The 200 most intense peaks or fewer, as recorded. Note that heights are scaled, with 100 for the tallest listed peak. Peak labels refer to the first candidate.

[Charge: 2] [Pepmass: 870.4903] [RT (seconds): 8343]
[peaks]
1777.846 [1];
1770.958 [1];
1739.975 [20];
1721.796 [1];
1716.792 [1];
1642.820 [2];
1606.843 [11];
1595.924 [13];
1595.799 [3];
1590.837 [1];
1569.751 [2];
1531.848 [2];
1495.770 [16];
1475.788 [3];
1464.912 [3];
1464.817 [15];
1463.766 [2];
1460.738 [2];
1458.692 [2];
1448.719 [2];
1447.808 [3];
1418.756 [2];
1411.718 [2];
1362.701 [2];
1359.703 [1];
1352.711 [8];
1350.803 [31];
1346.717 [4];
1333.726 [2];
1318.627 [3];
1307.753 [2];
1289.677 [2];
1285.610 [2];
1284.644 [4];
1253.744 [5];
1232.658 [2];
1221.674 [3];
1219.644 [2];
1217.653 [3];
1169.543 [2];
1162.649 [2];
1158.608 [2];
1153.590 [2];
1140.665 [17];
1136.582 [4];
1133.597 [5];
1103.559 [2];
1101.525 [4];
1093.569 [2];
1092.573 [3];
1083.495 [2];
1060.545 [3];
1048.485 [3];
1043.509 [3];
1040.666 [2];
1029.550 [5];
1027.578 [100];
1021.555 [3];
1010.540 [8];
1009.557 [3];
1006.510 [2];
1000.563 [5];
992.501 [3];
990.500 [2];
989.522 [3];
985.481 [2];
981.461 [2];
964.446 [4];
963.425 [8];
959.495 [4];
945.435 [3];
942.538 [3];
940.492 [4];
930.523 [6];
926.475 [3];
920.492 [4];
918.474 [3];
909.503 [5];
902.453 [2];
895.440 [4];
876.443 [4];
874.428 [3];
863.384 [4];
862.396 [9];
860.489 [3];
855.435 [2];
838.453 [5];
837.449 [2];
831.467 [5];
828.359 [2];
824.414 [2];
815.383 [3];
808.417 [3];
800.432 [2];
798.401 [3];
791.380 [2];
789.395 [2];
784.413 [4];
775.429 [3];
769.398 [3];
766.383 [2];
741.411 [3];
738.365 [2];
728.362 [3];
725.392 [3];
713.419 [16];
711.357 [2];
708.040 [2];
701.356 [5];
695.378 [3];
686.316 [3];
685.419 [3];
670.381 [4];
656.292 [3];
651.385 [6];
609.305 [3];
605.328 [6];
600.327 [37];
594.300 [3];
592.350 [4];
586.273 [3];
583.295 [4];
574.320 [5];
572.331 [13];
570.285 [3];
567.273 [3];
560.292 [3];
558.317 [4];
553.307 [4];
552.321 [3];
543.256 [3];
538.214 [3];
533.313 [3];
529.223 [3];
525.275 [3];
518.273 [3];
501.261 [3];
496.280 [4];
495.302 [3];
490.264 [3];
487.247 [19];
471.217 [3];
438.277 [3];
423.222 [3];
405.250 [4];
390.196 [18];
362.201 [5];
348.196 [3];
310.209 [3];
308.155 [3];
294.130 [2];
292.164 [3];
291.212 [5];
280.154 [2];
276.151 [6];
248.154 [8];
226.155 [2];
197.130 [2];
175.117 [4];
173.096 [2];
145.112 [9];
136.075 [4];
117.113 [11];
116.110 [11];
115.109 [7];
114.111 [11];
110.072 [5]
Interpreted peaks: y1 (175.117); y6 (518.273); y9 (831.467); y10 (930.523); y11 (1027.578); y12 (1140.665); y13 (1253.744); y14 (1350.803); b1 (276.151); b2 (390.196); b3 (487.247); b4 (600.327); b5 (713.419); b14 (1464.817); y8-NH3 (701.356); y11-H2O (1009.557); y11-NH3 (1010.540); b4-NH3 (583.295); b14-NH3 (1447.808); a1 (248.154); a2 (362.201); a4 (572.331); a5 (685.419); internal IPV (310.209); tag reporter (114.111); tag reporter (115.109); tag reporter (116.110); tag reporter (117.113)
Assignment: [+144.1021]-MNPLIPVILSGGAGTR (confidence 0.99)
Modified residues: an iTRAQ 4-plex tag on the N-terminus
Chemical formula: C74[13C]3H134N21[15N]O21S
Precursor mass error: -12.9 ppm
Bond coverage: 10 of 15
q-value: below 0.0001
Species: Acidithiobacillus ferrooxidans
Precursor neutral mass: 1738.966 Da

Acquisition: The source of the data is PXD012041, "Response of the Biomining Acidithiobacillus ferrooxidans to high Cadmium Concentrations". Source species: Acidithiobacillus ferrooxidans ATCC 53993. Sample conditions: strain: ATCC 53993; material: cells; itraq mix: control (114), adapted to 100 mM CdSO4 (115), 60 min shock in 75 mM CdSO4 (116). Proteolysis: trypsin. These spectra were measured on TripleTOF 5600.